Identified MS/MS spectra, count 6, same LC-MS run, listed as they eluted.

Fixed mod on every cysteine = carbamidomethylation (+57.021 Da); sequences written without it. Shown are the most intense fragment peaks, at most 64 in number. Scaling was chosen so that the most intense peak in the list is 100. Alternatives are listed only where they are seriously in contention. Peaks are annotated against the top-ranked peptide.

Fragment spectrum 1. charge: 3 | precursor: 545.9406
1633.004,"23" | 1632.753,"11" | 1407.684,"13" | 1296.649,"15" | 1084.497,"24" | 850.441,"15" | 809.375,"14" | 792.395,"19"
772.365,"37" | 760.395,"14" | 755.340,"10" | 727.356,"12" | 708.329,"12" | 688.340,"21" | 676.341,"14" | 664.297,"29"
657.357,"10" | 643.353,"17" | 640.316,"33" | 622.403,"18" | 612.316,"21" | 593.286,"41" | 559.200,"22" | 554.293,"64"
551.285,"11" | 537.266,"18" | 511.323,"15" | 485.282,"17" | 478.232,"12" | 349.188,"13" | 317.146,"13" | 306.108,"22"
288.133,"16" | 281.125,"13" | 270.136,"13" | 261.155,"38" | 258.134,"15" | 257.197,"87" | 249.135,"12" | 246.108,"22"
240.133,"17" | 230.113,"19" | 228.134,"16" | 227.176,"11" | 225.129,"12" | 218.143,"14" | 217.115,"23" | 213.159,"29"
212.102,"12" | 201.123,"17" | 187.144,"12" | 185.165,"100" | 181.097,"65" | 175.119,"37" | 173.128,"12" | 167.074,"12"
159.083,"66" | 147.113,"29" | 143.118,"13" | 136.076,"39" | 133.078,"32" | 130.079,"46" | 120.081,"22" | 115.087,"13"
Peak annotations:
| m/z | ion |
|---|---|
| 136.076 | immonium Y |
| 147.113 | y1 |
| 201.123 | y2-NH3 |
| 212.102 | b2 |
| 349.188 | y3 |
| 478.232 | y4 |
| 640.316 | y11-NH3++ |
| 664.297 | y6 |
| 792.395 | y7 |
| 1084.497 | y9 |
| 1296.649 | y11 |
| 1407.684 | y12-NH3 |
Proposed peptide: NPQLVYEKADEMAK
Reliability: 0.99
Also possible: -

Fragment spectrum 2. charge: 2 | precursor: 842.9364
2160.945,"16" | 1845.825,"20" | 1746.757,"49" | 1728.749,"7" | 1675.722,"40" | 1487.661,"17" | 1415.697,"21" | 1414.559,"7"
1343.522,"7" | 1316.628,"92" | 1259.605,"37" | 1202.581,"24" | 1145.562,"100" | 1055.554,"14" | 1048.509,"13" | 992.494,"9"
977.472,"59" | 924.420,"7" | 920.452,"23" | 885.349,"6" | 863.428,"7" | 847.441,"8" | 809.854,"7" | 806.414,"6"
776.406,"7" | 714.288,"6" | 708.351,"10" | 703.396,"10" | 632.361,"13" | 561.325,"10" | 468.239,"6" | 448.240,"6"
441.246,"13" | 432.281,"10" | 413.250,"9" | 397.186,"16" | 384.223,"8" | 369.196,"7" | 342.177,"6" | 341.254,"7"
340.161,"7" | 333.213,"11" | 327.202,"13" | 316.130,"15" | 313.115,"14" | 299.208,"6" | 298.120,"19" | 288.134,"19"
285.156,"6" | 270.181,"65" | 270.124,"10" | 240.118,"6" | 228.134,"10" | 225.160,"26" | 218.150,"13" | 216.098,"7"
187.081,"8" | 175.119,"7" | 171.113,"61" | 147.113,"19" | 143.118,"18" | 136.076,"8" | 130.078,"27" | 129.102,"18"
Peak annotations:
| m/z | ion |
|---|---|
| 129.102 | y1-H2O |
| 143.118 | a2 |
| 147.113 | y1 |
| 171.113 | b2 |
| 218.150 | y2 |
| 270.181 | b3 |
| 327.202 | AVVG internal |
| 432.281 | y4 |
| 561.325 | y5 |
| 632.361 | y6 |
| 703.396 | y7 |
| 708.351 | y16++ |
| 863.428 | y8 |
| 920.452 | y9 |
| 977.472 | y10 |
| 1048.509 | y11 |
| 1145.562 | y12 |
| 1202.581 | y13 |
| 1259.605 | y14 |
| 1316.628 | y15 |
| 1415.697 | y16 |
Proposed peptide: VAVVGGGPAGGCAAETLAK
Reliability: 0.99
Also possible: -

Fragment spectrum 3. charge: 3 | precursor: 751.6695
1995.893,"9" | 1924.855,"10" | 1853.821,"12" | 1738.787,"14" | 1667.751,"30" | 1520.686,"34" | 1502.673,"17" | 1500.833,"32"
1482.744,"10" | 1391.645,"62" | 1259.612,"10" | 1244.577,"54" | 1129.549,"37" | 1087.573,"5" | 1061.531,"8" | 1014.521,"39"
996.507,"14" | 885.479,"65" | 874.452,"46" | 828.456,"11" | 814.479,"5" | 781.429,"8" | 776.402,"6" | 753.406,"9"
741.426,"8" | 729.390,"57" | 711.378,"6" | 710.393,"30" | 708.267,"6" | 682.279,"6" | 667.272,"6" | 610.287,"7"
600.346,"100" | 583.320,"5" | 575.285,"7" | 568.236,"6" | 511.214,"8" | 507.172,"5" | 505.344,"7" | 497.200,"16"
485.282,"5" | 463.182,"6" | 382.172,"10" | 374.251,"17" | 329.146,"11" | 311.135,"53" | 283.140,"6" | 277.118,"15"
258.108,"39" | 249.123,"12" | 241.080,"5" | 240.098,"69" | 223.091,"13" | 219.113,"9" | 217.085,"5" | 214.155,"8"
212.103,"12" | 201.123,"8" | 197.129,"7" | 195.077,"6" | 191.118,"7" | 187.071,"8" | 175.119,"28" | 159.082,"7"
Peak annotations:
| m/z | ion |
|---|---|
| 175.119 | y1 |
| 187.071 | AD internal |
| 191.118 | AF-CO internal |
| 219.113 | AF internal |
| 240.098 | b2-H2O |
| 241.080 | b2-NH3 |
| 249.123 | FE-CO internal |
| 258.108 | b2 |
| 277.118 | FE internal |
| 311.135 | b3-H2O |
| 329.146 | b3 |
| 374.251 | y3 |
| 382.172 | b4-H2O |
| 463.182 | DAFE internal |
| 485.282 | y4-H2O |
| 497.200 | b5-H2O |
| 507.172 | EFDD internal |
| 568.236 | b6-H2O |
| 583.320 | y5-NH3 |
| 600.346 | y5 |
| 711.378 | y6-H2O |
| 729.390 | y6 |
| 828.456 | y7 |
| 885.479 | y8 |
| 996.507 | y9-H2O |
| 1014.521 | y9 |
| 1129.549 | y10 |
| 1244.577 | y11 |
| 1391.645 | y12 |
| 1502.673 | y13-H2O |
| 1520.686 | y13 |
| 1667.751 | y14 |
| 1738.787 | y15 |
| 1853.821 | y16 |
| 1924.855 | y17 |
| 1995.893 | y18 |
Proposed peptide: EQAADAFEFDDEGVEPEAKR
Reliability: 0.99
Also possible: -

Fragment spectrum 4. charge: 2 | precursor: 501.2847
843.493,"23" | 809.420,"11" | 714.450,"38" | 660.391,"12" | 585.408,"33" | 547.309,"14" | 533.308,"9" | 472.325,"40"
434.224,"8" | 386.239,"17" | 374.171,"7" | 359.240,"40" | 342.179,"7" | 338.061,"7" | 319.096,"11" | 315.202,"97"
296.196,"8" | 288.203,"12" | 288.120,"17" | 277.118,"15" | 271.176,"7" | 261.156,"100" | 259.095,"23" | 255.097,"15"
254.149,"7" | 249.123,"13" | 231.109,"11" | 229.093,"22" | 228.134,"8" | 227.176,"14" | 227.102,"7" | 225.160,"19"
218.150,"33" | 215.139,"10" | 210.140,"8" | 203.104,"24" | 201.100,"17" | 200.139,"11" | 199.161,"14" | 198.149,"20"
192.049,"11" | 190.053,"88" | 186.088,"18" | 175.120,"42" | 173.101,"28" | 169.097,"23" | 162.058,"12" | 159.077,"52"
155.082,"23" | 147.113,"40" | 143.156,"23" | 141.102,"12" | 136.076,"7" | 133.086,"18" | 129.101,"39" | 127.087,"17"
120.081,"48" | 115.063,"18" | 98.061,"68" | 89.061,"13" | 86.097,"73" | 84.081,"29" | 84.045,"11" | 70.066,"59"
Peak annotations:
| m/z | ion |
|---|---|
| 84.045 | immonium E-H2O |
| 86.097 | immonium L/I |
| 159.077 | b2 |
| 175.120 | y1 |
| 271.176 | y2-NH3 |
| 288.120 | b3 |
| 288.203 | y2 |
| 359.240 | y3 |
| 472.325 | y4 |
| 585.408 | y5 |
| 714.450 | y6 |
| 843.493 | y7 |
Proposed peptide: SAEELLALR
Reliability: 0.99
Also possible: -

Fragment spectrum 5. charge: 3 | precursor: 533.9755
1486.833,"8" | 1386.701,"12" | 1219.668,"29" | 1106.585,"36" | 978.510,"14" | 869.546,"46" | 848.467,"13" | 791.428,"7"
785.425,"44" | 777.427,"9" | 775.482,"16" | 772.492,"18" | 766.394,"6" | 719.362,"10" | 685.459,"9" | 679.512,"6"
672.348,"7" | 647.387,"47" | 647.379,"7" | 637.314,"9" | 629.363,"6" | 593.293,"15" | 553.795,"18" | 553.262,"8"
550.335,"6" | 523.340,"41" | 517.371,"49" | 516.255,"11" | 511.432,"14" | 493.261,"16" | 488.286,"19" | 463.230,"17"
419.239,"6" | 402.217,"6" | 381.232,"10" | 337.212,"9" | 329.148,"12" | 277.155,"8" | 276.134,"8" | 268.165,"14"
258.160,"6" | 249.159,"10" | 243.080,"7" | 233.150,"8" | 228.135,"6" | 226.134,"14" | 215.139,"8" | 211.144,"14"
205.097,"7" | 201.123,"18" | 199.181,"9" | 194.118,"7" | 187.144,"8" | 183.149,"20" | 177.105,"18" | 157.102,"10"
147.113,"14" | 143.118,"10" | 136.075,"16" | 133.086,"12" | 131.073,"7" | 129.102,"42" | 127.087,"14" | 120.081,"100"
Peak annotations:
| m/z | ion |
|---|---|
| 136.075 | immonium Y |
| 143.118 | a2 |
| 268.165 | b3 |
| 419.239 | y3-H2O |
| 550.335 | y4 |
| 553.795 | y9++ |
| 647.387 | y5 |
| 775.482 | y6 |
| 1106.585 | y9 |
| 1219.668 | y10 |
| 1486.833 | y13 |
Proposed peptide: IGPLISEDKPLYVR
Reliability: 0.98
Also possible: -

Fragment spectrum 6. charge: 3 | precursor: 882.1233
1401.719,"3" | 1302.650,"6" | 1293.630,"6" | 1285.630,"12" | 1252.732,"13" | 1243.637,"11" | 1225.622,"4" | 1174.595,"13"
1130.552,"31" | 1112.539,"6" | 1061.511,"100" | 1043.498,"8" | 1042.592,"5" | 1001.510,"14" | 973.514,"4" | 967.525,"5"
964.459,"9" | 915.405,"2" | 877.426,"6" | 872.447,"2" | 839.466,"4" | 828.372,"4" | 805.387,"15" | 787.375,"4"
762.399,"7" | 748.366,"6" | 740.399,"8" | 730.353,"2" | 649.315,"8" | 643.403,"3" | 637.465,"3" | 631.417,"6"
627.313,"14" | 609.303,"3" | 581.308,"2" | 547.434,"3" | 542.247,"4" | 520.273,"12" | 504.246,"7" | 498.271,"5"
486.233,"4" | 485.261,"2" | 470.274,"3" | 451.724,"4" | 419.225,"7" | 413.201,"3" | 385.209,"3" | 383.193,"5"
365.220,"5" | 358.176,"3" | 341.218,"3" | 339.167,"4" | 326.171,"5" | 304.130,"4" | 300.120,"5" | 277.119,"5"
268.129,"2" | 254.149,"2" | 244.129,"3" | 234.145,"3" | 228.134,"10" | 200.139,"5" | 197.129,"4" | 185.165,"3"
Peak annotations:
| m/z | ion |
|---|---|
| 197.129 | PV internal |
| 200.139 | a2 |
| 228.134 | b2 |
| 234.145 | y2 |
| 254.149 | GPV internal |
| 277.119 | FE internal |
| 300.120 | PSD internal |
| 326.171 | PVE internal |
| 341.218 | LVQ internal |
| 358.176 | b3-NH3 |
| 383.193 | GPVE internal |
| 413.201 | LPSD internal |
| 419.225 | y4 |
| 486.233 | b4-H2O |
| 498.271 | PFGPV internal |
| 504.246 | b4 |
| 520.273 | y5 |
| 542.247 | PSDIE internal |
| 627.313 | PFGPVE internal |
| 649.315 | y6 |
| 730.353 | b6-H2O |
| 748.366 | b6 |
| 762.399 | y7 |
| 787.375 | b7-H2O |
| 805.387 | b7 |
| 877.426 | y8 |
| 964.459 | y9 |
| 973.514 | a9 |
| 1001.510 | b9 |
| 1043.498 | y10-H2O |
| 1061.511 | y10 |
| 1112.539 | b10-H2O |
| 1130.552 | b10 |
| 1174.595 | y11 |
| 1225.622 | b11-H2O |
| 1243.637 | b11 |
| 1285.630 | y12-NH3 |
| 1302.650 | y12 |
| 1401.719 | y13 |
Proposed peptide: QVFEPFGPVELVQLPSDIETGQSK
Reliability: 0.99
Also possible: -

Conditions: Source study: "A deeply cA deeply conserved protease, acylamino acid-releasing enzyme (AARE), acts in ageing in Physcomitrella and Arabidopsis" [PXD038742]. Experimental condition: organism: Physcomitrella patens. The protein sample was treated with trypsin for digestion. Spectra were acquired on Q Exactive.